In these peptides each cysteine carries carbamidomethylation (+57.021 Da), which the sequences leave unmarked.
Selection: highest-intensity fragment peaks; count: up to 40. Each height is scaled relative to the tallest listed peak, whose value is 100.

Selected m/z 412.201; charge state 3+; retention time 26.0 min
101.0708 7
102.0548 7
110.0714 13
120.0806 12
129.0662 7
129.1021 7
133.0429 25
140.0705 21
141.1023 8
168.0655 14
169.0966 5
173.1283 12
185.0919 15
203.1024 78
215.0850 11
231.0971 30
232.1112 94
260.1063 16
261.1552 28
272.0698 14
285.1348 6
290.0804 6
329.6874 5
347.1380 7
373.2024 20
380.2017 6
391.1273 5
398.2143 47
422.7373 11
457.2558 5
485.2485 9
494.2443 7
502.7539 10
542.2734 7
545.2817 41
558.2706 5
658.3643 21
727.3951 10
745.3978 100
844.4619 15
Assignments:
261.16 y3 +GGK
398.21 y4 +H
545.28 y5 +F
658.36 y6 +L
329.69 y6 2+
745.40 y7 +S
373.20 y7 2+
844.46 y8 +V
422.74 y8 2+
502.75 y9 2+ +C
231.10 b2 +TE
391.13 b3 +C
129.10 y1-H2O
380.20 y4-H2O
558.27 y10-H2O 2+
203.10 a2
232.11 int CV-CO
260.11 int CV
272.07 int EC-H2O
285.13 int FH
290.08 int EC
347.14 int CVS
485.25 int SLFH
102.05 E immonium
110.07 H immonium
120.08 F immonium
133.04 C(cam) immonium
Best match: TECVSLFHGGK - 99%
Elemental formula: C53H83N15O17S
Calculated mass: 1233.5812 Da
Explained intensity: 83%
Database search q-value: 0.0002
Observed mass: 1233.581 Da

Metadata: Sample details: run type: standard; material: synthetic tryptic peptide pool. The mass spectrometer used was Orbitrap Fusion ETD, with HCD as the fragmentation method. Origin: chemical peptide synthesis.